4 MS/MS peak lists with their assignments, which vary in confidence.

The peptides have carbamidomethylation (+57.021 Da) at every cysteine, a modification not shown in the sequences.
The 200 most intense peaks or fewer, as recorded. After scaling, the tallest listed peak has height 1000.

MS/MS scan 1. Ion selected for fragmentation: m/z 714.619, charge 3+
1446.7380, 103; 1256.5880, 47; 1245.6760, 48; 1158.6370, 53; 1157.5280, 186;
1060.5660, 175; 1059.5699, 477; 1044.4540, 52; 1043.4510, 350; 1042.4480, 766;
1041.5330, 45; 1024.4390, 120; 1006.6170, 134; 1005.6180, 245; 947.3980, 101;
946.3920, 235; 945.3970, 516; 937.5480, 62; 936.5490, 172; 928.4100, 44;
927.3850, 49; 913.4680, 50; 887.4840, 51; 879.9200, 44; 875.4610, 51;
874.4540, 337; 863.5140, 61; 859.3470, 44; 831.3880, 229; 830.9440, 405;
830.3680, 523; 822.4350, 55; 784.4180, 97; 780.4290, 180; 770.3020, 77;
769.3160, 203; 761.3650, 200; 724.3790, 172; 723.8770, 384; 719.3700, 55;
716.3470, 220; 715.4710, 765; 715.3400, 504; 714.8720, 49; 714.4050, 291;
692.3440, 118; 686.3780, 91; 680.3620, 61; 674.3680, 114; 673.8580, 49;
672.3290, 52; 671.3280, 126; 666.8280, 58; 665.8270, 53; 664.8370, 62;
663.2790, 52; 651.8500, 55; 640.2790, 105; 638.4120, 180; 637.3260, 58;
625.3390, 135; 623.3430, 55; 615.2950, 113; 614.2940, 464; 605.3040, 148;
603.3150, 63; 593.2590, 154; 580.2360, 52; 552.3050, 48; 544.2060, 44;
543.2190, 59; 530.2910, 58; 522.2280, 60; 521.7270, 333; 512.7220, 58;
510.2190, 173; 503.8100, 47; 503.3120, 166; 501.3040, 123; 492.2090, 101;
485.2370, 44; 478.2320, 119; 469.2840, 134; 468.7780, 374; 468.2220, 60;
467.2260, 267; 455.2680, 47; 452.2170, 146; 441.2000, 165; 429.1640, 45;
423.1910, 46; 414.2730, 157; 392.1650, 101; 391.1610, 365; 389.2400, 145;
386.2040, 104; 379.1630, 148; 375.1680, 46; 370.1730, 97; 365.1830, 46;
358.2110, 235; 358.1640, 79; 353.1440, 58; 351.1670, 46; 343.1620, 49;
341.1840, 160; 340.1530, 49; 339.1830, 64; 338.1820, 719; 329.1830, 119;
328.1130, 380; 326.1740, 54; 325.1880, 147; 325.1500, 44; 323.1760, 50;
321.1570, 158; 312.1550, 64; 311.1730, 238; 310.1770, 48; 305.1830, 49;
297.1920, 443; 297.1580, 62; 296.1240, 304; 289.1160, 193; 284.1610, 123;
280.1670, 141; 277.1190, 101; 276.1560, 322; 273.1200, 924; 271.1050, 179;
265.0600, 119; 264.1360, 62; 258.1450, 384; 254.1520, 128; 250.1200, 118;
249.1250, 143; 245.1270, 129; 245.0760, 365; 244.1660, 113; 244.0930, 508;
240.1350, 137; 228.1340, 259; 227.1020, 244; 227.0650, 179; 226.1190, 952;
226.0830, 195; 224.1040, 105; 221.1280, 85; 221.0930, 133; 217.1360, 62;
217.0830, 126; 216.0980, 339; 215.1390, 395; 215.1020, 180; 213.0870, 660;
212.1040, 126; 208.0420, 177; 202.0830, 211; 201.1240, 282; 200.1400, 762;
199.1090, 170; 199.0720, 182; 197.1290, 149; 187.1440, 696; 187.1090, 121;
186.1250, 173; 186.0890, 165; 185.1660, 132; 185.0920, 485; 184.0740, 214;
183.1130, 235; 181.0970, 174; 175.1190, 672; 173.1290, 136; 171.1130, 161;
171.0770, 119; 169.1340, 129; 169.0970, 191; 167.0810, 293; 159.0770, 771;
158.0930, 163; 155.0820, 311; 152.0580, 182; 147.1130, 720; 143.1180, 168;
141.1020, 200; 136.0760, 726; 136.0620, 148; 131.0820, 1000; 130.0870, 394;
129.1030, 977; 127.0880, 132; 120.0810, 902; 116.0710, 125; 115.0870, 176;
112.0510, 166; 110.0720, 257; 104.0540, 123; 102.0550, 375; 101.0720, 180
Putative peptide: NEFTS(+79.97)PEVDPDDTFEYR with an M+1 precursor (fairly confident); NEFT(+79.97)SPEVDPDDTFEYR with an M+1 precursor (doubtful)
Modified residues: phosphorylation on S5
Elemental formula: C90H126N21O38P
From protein: Peptidase S59 domain-containing protein (NCU04784, Q7S6Q1)
Residues: 1065-1081
Labelled peaks, taking the likeliest candidate:
175.1190  y1
338.1820  y2
467.2260  y3
614.2940  y4
830.3680  y6
945.3970  y7
1042.4480  y8
521.7270  y8(2+)
244.0930  b2
391.1610  b3
492.2090  b4
158.0930  y1-NH3
321.1570  y2-NH3
927.3850  y7-H2O
1024.4390  y8-H2O
512.7220  y8-H2O(2+)
226.0830  b2-H2O
227.0650  b2-NH3
216.0980  a2
312.1550  int VDP
326.1740  int PEV
328.1130  int DPD
429.1640  int PDDT
441.2000  int PEVD
102.0550  immonium E
120.0810  immonium F
136.0760  immonium Y
339.1830  y2 M+1
392.1650  b3 M+1
522.2280  y8(2+) M+1
615.2950  y4 M+1
946.3920  y7 M+1
947.3980  y7 M+2
1043.4510  y8 M+1
1044.4540  y8 M+2

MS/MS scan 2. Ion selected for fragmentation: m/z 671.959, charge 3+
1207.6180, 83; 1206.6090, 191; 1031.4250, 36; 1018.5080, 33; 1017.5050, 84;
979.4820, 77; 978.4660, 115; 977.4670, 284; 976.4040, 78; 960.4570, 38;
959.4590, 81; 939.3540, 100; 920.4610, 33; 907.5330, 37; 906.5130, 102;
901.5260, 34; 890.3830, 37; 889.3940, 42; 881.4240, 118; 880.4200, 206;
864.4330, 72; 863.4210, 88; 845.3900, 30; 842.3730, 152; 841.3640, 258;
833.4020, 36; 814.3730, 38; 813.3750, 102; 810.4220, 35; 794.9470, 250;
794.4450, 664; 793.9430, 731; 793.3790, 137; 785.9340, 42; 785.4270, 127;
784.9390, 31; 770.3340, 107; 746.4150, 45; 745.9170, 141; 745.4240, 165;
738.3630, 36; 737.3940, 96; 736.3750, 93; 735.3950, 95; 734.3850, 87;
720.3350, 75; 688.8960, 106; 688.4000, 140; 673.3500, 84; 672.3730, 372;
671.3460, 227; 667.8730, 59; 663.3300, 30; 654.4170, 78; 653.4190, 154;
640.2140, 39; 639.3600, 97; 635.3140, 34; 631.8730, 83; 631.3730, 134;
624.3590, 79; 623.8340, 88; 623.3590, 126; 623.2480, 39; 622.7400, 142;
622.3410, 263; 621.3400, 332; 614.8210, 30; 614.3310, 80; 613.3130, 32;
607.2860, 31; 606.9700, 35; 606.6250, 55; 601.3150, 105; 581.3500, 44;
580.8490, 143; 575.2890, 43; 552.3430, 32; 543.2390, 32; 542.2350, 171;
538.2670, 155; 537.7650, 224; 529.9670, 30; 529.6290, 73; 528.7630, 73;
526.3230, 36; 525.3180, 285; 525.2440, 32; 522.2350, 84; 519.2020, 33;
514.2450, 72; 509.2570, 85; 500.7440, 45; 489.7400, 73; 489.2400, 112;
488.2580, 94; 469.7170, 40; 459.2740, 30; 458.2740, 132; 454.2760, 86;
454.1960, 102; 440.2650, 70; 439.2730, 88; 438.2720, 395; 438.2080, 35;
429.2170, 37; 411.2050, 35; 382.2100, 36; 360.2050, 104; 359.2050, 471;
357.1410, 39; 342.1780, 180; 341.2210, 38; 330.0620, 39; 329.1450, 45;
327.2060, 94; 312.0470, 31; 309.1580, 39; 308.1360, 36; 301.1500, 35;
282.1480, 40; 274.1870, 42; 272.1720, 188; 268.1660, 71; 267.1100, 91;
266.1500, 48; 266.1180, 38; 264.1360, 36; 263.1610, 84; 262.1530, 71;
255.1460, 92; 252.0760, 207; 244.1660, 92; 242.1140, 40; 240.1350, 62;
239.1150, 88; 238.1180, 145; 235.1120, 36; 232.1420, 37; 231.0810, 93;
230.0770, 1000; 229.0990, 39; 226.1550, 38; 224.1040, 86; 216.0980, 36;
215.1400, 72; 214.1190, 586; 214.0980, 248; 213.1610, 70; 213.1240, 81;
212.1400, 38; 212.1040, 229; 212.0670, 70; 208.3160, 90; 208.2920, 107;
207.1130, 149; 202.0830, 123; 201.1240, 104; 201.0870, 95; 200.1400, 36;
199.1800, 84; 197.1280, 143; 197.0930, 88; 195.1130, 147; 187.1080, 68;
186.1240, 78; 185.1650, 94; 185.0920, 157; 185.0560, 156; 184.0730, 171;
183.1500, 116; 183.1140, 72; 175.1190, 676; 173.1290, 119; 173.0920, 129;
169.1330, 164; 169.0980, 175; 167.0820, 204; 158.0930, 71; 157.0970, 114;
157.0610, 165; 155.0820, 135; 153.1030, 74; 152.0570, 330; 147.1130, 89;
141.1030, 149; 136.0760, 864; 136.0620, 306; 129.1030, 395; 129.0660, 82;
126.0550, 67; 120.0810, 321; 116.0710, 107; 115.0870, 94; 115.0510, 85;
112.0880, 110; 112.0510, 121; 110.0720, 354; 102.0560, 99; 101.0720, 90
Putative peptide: AYS(+79.97)THPMAPPSGDYVPSR with an M+1 precursor (tentative); AYST(+79.97)HPMAPPSGDYVPSR with an M+1 precursor (tentative)
From protein: Uncharacterized protein (NCU05265, Q7S8C0)
Residues: 752-769
Labelled peaks, taking the likeliest candidate:
175.1190  y1
262.1530  y2
359.2050  y3
458.2740  y4
621.3400  y5
736.3750  y6
793.3790  y7
880.4200  y8
977.4670  y9
489.2400  y9(2+)
537.7650  y10(2+)
235.1120  b2
640.2140  b5
939.3540  b8
158.0930  y1-NH3
342.1780  y3-NH3
440.2650  y4-H2O
959.4590  y9-H2O
528.7630  y10-H2O(2+)
542.2350  b5-H3PO4
770.3340  b7-H3PO4
841.3640  b8-H3PO4
469.7170  b9-H3PO4(2+)
207.1130  a2
224.1040  int PSG-H2O
242.1140  int PSG
264.1360  int PPS-H2O
266.1500  int APP
282.1480  int PPS
357.1410  int PSGD
454.1960  int PPSGD
110.0720  immonium H
112.0880  immonium R-NH3
136.0760  immonium Y
360.2050  y3 M+1
459.2740  y4 M+1
489.7400  y9(2+) M+1
538.2670  y10(2+) M+1
543.2390  b5-H3PO4 M+1
622.3410  y5 M+1
842.3730  b8-H3PO4 M+1
881.4240  y8 M+1
960.4570  y9-H2O M+1
978.4660  y9 M+1

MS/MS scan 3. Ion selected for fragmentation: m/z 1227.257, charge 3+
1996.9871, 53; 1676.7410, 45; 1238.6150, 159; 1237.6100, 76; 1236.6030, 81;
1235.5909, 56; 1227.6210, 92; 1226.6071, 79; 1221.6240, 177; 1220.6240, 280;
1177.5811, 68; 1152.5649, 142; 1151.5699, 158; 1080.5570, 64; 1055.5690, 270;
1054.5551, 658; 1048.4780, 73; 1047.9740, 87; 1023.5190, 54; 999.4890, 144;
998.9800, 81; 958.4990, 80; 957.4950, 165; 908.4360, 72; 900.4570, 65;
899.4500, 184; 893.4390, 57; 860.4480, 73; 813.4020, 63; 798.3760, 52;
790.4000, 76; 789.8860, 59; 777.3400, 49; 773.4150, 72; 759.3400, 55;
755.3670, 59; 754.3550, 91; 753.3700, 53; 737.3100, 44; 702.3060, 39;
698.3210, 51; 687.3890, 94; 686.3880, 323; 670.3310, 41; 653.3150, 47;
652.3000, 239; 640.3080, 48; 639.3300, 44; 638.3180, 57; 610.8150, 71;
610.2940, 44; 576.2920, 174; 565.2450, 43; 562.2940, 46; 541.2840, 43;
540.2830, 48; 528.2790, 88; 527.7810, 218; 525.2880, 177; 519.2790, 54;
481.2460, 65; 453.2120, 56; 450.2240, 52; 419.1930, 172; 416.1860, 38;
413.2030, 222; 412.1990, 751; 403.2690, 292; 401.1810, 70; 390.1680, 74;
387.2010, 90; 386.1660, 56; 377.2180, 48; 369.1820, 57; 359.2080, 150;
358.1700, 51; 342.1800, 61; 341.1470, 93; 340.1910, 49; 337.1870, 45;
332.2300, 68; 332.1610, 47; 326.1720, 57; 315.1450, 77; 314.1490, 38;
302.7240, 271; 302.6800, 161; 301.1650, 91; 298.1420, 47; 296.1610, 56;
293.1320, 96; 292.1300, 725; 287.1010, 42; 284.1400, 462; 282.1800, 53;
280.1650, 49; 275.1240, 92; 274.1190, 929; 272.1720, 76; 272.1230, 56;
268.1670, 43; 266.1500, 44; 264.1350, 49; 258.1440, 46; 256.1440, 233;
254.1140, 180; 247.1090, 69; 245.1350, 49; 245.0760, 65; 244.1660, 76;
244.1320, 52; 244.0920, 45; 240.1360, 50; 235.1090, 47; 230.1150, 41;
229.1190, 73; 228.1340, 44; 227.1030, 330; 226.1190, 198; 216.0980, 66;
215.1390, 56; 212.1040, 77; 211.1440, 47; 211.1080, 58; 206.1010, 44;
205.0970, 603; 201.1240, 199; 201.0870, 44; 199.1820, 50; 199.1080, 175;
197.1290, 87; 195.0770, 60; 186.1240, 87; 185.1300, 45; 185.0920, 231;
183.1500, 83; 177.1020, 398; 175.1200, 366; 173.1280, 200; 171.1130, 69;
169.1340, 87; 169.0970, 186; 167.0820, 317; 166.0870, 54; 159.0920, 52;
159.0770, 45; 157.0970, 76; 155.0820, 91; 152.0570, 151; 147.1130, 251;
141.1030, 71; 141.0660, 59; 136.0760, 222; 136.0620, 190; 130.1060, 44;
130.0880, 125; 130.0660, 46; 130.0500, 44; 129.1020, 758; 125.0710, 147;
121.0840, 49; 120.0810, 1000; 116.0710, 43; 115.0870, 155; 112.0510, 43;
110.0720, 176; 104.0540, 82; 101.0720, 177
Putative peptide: GFSLPWQINDGVLGVPSFSPSSSPS(+79.97)PPSSPADAGKK with an M+2 precursor (leaning); GFSLPWQINDGVLGVPSFSPSSS(+79.97)PSPPSSPADAGKK with an M+2 precursor (doubtful)
From protein: Cytoplasmic tRNA 2-thiolation protein 2 (NCS2, U9W2Q7)
Residues: 286-321
Labelled peaks, taking the likeliest candidate:
147.1130  y1
332.2300  y3
403.2690  y4
686.3880  y7
773.4150  y8
860.4480  y9
957.4950  y10
1054.5551  y11
527.7810  y11(2+)
1676.7410  y17
1047.9740  y21(2+)
205.0970  b2
292.1300  b3
129.1020  y1-H2O
130.0880  y1-NH3
562.2940  y12-H3PO4(2+)
1220.6240  y13-H3PO4
610.8150  y13-H3PO4(2+)
789.8860  y17-H3PO4(2+)
998.9800  y21-H3PO4(2+)
274.1190  b3-H2O
387.2010  b4-H2O
670.3310  b6-H2O
177.1020  a2
264.1350  a3
244.0920  int DAG
272.1230  int DGV
287.1010  int NDG
314.1490  int PSF-H2O
332.1610  int PSF
386.1660  int NDGV
412.1990  int PWQ
419.1930  int PSFS
639.3300  int PWQIN
754.3550  int PWQIND
101.0720  immonium Q
120.0810  immonium F
159.0920  immonium W
121.0840  immonium F M+1
206.1010  b2 M+1
275.1240  b3-H2O M+1
293.1320  b3 M+1
413.2030  int PWQ M+1
528.2790  y11(2+) M+1
687.3890  y7 M+1
958.4990  y10 M+1
999.4890  y21-H3PO4(2+) M+1
1048.4780  y21(2+) M+1
1221.6240  y13-H3PO4 M+1

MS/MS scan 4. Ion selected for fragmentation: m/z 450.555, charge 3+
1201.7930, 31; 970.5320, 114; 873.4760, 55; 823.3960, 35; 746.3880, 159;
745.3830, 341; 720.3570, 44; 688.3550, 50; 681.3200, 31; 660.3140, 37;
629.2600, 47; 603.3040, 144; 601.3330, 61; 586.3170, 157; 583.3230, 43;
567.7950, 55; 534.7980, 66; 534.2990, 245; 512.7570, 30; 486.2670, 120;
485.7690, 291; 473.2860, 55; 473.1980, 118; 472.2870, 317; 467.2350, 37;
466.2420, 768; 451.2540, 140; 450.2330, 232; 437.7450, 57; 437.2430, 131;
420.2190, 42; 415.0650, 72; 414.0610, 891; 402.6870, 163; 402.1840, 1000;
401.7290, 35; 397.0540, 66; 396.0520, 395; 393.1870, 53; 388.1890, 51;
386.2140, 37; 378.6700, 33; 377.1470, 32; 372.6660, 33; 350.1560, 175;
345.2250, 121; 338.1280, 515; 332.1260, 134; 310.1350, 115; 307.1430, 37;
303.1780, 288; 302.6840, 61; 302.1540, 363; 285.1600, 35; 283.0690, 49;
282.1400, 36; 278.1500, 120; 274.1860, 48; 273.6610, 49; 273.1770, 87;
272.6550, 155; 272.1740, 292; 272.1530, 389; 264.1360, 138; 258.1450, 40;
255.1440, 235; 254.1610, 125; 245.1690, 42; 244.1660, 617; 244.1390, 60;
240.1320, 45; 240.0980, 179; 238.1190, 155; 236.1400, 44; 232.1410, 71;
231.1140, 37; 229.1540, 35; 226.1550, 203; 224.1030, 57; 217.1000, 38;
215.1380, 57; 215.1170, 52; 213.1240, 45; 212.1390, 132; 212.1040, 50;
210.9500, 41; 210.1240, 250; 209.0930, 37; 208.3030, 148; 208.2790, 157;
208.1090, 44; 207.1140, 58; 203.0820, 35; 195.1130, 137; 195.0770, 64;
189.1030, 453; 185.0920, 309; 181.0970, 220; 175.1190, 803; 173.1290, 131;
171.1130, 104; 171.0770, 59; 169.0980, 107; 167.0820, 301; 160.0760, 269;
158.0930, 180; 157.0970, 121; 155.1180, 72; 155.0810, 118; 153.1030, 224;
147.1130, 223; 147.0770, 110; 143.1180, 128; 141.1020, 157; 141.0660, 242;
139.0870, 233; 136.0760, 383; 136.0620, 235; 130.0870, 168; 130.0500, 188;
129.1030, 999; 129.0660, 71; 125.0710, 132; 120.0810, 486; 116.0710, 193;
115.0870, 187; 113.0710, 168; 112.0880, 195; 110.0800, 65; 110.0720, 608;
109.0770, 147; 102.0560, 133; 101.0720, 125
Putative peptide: TT(+79.97)PPKGSESIPR (leaning); T(+79.97)TPPKGSESIPR (doubtful)
From protein: Serine/threonine protein kinase (stk-39, Q7SBS5)
Residues: 564-575
Labelled peaks, taking the likeliest candidate:
175.1190  y1
272.1740  y2
472.2870  y4
601.3330  y5
688.3550  y6
745.3830  y7
873.4760  y8
437.2430  y8(2+)
970.5320  y9
485.7690  y9(2+)
534.2990  y10(2+)
283.0690  b2
158.0930  y1-NH3
254.1610  y2-H2O
255.1440  y2-NH3
583.3230  y5-H2O
185.0920  b2-H3PO4
102.0560  immonium E
112.0880  immonium R-NH3
273.1770  y2 M+1
437.7450  y8(2+) M+1
473.2860  y4 M+1
486.2670  y9(2+) M+1
534.7980  y10(2+) M+1
746.3880  y7 M+1

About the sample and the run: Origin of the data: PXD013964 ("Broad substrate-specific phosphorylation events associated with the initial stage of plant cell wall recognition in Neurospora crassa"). The biological source of the sample is Neurospora crassa. The digesting enzyme was trypsin. Run on Q Exactive.